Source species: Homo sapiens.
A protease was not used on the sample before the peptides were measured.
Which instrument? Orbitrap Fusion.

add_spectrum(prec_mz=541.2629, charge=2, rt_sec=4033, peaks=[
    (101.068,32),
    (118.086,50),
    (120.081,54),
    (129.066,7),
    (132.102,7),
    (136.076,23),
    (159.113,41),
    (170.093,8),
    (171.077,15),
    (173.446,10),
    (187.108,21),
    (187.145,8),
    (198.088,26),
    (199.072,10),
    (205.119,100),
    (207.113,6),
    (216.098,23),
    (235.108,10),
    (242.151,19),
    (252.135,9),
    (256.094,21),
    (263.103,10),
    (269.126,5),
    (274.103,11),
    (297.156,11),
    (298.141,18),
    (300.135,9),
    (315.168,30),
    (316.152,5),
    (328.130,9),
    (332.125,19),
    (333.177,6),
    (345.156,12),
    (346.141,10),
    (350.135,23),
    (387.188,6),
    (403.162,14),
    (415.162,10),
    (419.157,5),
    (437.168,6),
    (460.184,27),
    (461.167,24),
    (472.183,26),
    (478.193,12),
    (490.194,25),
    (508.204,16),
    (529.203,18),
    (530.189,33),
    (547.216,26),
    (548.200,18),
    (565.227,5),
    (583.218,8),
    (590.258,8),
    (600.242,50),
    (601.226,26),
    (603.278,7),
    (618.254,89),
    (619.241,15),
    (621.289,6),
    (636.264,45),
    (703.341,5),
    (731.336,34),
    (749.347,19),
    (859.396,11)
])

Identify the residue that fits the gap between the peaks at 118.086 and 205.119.
It works out to 87.033, which fits serine (S) (residue mass 87.032).

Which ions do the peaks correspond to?
118.086 y1 +V
205.119 y2 +S
333.177 y3 +Q
216.098 b2 +QS
478.193 b4 +FD
565.227 b5 +S
636.264 b6 +A
749.347 b7 +L
187.108 y2-H2O
315.168 y3-H2O
316.152 y3-NH3
198.088 b2-H2O
199.072 b2-NH3
345.156 b3-H2O
346.141 b3-NH3
460.184 b4-H2O
461.167 b4-NH3
547.216 b5-H2O
548.200 b5-NH3
618.254 b6-H2O
619.241 b6-NH3
731.336 b7-H2O
859.396 b8-H2O
207.113 internal SF-CO
235.108 internal SF
242.151 internal LQ
256.094 internal DSA-H2O
263.103 internal FD
274.103 internal DSA
332.125 internal SFD-H2O
350.135 internal SFD
387.188 internal DSAL
437.168 internal SFDS
120.081 F immonium

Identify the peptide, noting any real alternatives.
QSFDSALQSV, probability 0.99

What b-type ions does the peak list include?
b2, b4, b5, b6 and b7.

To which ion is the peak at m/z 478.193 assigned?
You are looking at b4 at m/z 478.193, which corresponds to the first 4 residues (QSFD), charge 1+.